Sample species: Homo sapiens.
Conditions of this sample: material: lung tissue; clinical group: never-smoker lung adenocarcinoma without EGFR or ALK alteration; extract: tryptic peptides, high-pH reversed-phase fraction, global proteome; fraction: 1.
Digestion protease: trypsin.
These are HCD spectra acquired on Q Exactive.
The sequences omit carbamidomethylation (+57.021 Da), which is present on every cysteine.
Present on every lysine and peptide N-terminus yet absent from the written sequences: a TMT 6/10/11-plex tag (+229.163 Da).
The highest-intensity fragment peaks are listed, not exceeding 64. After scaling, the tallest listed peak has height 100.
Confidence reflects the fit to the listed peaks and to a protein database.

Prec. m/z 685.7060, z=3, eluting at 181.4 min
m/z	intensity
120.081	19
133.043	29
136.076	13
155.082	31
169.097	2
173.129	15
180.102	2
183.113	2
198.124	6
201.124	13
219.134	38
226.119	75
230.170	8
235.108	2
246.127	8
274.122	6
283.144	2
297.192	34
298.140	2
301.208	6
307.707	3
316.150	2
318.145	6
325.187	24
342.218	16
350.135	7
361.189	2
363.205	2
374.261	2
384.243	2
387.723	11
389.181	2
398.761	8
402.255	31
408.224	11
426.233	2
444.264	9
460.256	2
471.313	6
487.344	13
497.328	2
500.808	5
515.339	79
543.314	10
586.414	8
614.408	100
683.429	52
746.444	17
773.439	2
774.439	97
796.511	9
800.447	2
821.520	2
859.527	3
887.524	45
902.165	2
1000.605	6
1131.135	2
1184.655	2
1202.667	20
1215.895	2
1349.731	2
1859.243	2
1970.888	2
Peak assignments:
imm. F: 120.081
imm. C(cam): 133.043
imm. Y: 136.076
PG internal: 155.082
y2-H2O: 201.124
y2: 219.134
PGA internal: 226.119
cleaved tag: 230.170
CL-CO internal: 246.127
CL internal: 274.122
ISD-H2O internal: 298.140
b1: 301.208
ISD internal: 316.150
YPG internal: 318.145
PGAV internal: 325.187
SDF internal: 350.135
a2: 374.261
b2-H2O: 384.243
YPGA internal: 389.181
b2: 402.255
PGAVT internal: 426.233
a3: 487.344
b3-H2O: 497.328
b3: 515.339
y6: 543.314
a4: 586.414
b4: 614.408
a5: 746.444
b5: 774.439
a6: 859.527
b6: 887.524
b7: 1000.605
b9-H2O: 1184.655
b9: 1202.667
b10: 1349.731
Best candidate: ATLVCLISDFYPGAVTV
Estimated probability: 99%
Close rivals: -
Modified residues: only the fixed ones
Chemical formula: C92[13C]4H152N19[15N]O27S
Theoretical neutral mass: 2054.0961 Da
Backbone bonds with an ion: 11 of 16
Specificity: one end was not made by the enzyme
Residues whose order the peaks leave open: S8-D9, P12-V15, T16-V17